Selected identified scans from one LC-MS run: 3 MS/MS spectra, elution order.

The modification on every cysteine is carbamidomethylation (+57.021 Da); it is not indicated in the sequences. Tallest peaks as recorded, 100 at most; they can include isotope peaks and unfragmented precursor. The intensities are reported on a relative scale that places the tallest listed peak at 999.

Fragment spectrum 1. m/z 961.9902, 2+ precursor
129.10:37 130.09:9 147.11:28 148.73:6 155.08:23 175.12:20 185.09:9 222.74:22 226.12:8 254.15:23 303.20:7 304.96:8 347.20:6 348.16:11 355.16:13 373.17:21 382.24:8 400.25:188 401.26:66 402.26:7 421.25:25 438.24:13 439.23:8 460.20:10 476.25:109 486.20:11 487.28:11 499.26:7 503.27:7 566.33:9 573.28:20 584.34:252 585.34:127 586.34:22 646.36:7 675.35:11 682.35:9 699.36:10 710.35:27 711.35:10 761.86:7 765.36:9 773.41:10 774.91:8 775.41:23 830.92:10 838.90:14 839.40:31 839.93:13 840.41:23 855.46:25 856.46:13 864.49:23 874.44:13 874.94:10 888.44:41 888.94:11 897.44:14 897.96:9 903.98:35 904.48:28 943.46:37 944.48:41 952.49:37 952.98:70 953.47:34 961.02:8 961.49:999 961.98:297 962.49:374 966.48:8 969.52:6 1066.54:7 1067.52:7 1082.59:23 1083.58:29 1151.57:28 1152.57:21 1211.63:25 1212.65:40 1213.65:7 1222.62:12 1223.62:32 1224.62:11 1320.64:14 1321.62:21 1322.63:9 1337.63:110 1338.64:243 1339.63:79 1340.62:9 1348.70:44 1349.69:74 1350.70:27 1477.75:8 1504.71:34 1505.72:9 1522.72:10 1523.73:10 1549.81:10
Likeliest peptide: DKESLHENLRDPSPGVK selected as M+2
Confidence: 0.90
Alternatives: DKESLHEN(+0.98)LRDPSPGVK selected as M+1, 0.05
The extra dalton could be deamidation or an isotope peak.
Modified residues: none
Protein match: Paladin (Pald1, P70261)
Taxon: Mus musculus
Observed mass: 1921.966 Da (M+2 peak)
Residues the ladder does not order: D1-E3, N8-L9, G15-V16
What each peak is for the leading candidate: 147.11 is y1 | 303.20 is y3 | 400.25 is y4 | 487.28 is y5 | 584.34 is y6 | 699.36 is y7 | 855.46 is y8 | 1082.59 is y10 | 1211.63 is y11 | 1348.70 is y12 | 774.91 is y14++ | 373.17 is b3 | 460.20 is b4 | 573.28 is b5 | 710.35 is b6 | 839.40 is b7 | 1222.62 is b10 | 1337.63 is b11 | 129.10 is y1-H2O | 130.09 is y1-NH3 | 382.24 is y4-H2O | 566.33 is y6-H2O | 830.92 is y15-NH3++ | 226.12 is b2-H2O | 355.16 is b3-H2O | 1504.71 is b13-NH3 | 682.35 is a6 | 952.49 is precursor-NH3++ | 155.08 is internal PG | 185.09 is internal PS | 254.15 is internal PGV | 438.24 is internal PSPGV | 499.26 is internal NLRD | 401.26 is y4 isotope | 402.26 is y4 2nd isotope | 585.34 is y6 isotope | 586.34 is y6 2nd isotope | 711.35 is b6 isotope | 775.41 is y14++ isotope | 840.41 is b7 isotope | 856.46 is y8 isotope | 1223.62 is b10 isotope | 1224.62 is b10 2nd isotope | 1338.64 is b11 isotope | 1505.72 is b13-NH3 isotope

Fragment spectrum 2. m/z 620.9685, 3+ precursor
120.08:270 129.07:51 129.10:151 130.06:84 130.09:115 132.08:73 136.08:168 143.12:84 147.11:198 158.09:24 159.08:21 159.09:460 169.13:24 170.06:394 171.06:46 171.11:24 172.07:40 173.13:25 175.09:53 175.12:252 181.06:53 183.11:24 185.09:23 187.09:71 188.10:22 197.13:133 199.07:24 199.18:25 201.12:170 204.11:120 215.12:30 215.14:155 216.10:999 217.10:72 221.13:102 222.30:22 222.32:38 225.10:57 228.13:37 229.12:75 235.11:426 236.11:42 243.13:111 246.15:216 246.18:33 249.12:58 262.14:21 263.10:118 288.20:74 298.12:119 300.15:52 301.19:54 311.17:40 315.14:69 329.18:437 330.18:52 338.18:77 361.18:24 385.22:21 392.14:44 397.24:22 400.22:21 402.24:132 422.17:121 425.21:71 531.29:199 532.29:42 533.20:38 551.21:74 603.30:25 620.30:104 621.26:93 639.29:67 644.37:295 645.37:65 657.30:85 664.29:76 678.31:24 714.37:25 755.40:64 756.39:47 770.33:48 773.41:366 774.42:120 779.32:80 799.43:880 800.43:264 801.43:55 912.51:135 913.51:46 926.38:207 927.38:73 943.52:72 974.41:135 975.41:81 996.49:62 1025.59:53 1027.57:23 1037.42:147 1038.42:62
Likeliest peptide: TVHSMTMEGIEIENLR selected as M+1
Confidence: 0.99
Modified residues: none
Protein match: Centromere-associated protein E (Cenpe, E9QKK1)
Taxon: Mus musculus
Observed mass: 1859.884 Da (M+1 peak)
Residues the ladder does not order: T1-V2, M5-T6, M7-E8
What each peak is: 175.12 is y1 | 288.20 is y2 | 402.24 is y3 | 531.29 is y4 | 644.37 is y5 | 773.41 is y6 | 943.52 is y8 | 201.12 is b2 | 338.18 is b3 | 425.21 is b4 | 657.30 is b6 | 974.41 is b9 | 158.09 is y1-NH3 | 385.22 is y3-NH3 | 755.40 is y6-H2O | 756.39 is y6-NH3 | 183.11 is b2-H2O | 639.29 is b6-H2O | 770.33 is b7-H2O | 173.13 is a2 | 300.15 is internal EGI | 532.29 is y4 isotope | 645.37 is y5 isotope | 774.42 is y6 isotope | 975.41 is b9 isotope

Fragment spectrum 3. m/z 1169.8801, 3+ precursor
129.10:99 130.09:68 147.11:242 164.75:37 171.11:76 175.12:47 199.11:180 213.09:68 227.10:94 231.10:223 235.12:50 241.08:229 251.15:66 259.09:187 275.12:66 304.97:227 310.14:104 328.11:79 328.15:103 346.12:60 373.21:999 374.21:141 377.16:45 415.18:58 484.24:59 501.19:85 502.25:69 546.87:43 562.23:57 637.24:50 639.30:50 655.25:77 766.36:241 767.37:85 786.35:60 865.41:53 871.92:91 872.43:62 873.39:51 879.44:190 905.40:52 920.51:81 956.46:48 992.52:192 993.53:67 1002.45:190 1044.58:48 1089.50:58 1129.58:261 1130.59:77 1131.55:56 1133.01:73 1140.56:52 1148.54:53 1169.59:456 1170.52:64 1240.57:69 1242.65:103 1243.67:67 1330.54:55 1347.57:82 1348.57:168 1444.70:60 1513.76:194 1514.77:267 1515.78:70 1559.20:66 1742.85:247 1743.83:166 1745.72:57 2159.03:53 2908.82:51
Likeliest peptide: EESPTELESAHHPFTAPNSSDIHLLYTEPEK selected as M+2
Confidence: 0.90
Modified residues: none
Protein match: Aspartate--tRNA ligase, mitochondrial (Dars2, Q8BIP0)
Taxon: Mus musculus
Observed mass: 3506.618 Da (M+2 peak)
Residues the ladder does not order: P4-L7, E8-H11, P13-A16, P17-S19, S20-D21, Y26-T27, P29-E30
What each peak is: 147.11 is y1 | 373.21 is y3 | 502.25 is y4 | 766.36 is y6 | 879.44 is y7 | 992.52 is y8 | 1129.58 is y9 | 1242.65 is y10 | 1444.70 is y12 | 1742.85 is y15 | 871.92 is y15++ | 2159.03 is y19 | 1148.54 is y20++ | 259.09 is b2 | 346.12 is b3 | 786.35 is b7 | 1347.57 is b12 | 129.10 is y1-H2O | 130.09 is y1-NH3 | 484.24 is y4-H2O | 1513.76 is y13-H2O | 241.08 is b2-H2O | 328.11 is b3-H2O | 655.25 is b6-H2O | 873.39 is b16-H2O++ | 231.10 is a2 | 171.11 is internal PT-CO | 199.11 is internal PT | 227.10 is internal EP | 235.12 is internal HP | 251.15 is internal IH | 275.12 is internal HH | 310.14 is internal PTE-H2O | 328.15 is internal PTE | 415.18 is internal ESPT | 501.19 is internal PNSSD | 374.21 is y3 isotope | 767.37 is y6 isotope | 872.43 is y15++ isotope | 993.53 is y8 isotope | 1130.59 is y9 isotope | 1243.67 is y10 isotope | 1348.57 is b12 isotope | 1514.77 is y13-H2O isotope | 1515.78 is y13-H2O 2nd isotope

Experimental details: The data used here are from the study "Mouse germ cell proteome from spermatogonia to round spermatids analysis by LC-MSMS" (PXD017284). Origin (species): Mus musculus. Proteomic profiling of mouse male germ cells isolated at nine sub-stages of spermatogenesis, from spermatogonia through meiosis to round spermatids. Each sample's peptides were split into five high-pH fractions and each fraction was analysed three times. Experimental condition: material: male germ cells; fraction: fraction 1. The peptides come from proteins digested with trypsin. Note that the data were acquired on Q Exactive HF with HCD fragmentation.